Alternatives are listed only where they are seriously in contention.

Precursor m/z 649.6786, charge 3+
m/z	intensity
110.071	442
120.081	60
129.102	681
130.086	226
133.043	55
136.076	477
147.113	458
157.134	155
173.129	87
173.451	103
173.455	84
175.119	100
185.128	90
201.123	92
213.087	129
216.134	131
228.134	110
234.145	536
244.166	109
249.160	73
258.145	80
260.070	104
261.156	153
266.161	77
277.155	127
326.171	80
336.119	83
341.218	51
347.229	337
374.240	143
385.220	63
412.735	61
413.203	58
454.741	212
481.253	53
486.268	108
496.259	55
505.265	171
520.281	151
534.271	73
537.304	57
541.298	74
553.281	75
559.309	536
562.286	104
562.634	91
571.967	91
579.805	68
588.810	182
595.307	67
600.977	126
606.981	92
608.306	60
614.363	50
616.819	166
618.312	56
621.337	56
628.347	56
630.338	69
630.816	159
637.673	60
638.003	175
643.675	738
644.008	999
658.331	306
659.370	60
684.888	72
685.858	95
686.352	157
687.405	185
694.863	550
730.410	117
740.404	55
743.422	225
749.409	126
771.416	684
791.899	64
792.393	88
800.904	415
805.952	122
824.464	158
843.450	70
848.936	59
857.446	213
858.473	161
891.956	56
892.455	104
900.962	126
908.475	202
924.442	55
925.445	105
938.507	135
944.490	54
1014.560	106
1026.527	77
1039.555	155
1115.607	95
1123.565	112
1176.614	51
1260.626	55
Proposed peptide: RVESWIHTNHKPDISK (0.99)
Formula: C86H135N27O25
Precursor error: +0.9 ppm
Matched intensity: 70%
Bond coverage: 11 of 15
Species: Sulfurospirillum multivorans
Neutral mass: 1946.014 Da
Labelled peaks: 147.11: y1 +K, 234.15: y2 +S, 347.23: y3 +I, 559.31: y5 +PD, 687.41: y6 +K, 824.46: y7 +H, 412.74: y7²⁺, 938.51: y8 +N, 1039.56: y9 +T, 520.28: y9²⁺, 1176.61: y10 +H, 588.81: y10²⁺, 385.22: b3 +RVE, 658.33: b5 +SW, 771.42: b6 +I, 908.48: b7 +H, 454.74: b7²⁺, 505.27: b8²⁺ +T, 1123.57: b9 +N, 562.29: b9²⁺, 1260.63: b10 +H, 630.82: b10²⁺, 694.86: b11²⁺ +K, 800.90: b13²⁺ +PD, 857.45: b14²⁺ +I, 900.96: b15²⁺ +S, 129.10: y1-H2O, 130.09: y1-NH3, 216.13: y2-H2O, 541.30: y5-H2O, 579.81: y10-H2O²⁺, 120.08: b2-NH3²⁺, 496.26: b8-H2O²⁺, 553.28: b9-H2O²⁺, 685.86: b11-H2O²⁺, 686.35: b11-NH3²⁺, 791.90: b13-H2O²⁺, 792.39: b13-NH3²⁺, 848.94: b14-NH3²⁺, 891.96: b15-H2O²⁺, 892.46: b15-NH3²⁺, 630.34: a5, 743.42: a6, 643.68: p-H2O³⁺, 644.01: p-NH3³⁺, 173.13: internal IS-CO, 201.12: internal IS, 213.09: internal PD, 266.16: internal HK, 326.17: internal PDI, 413.20: internal PDIS, 481.25: internal TNHK, 110.07: immonium H

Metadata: Species in the dataset: Sulfurospirillum multivorans and Sulfurospirillum cavolei NBRC 109482. Experimental condition: material: cells; extract: crude extract, short SDS gel cleanup. Digestion of the proteins employed trypsin. Measured on Orbitrap Fusion (HCD).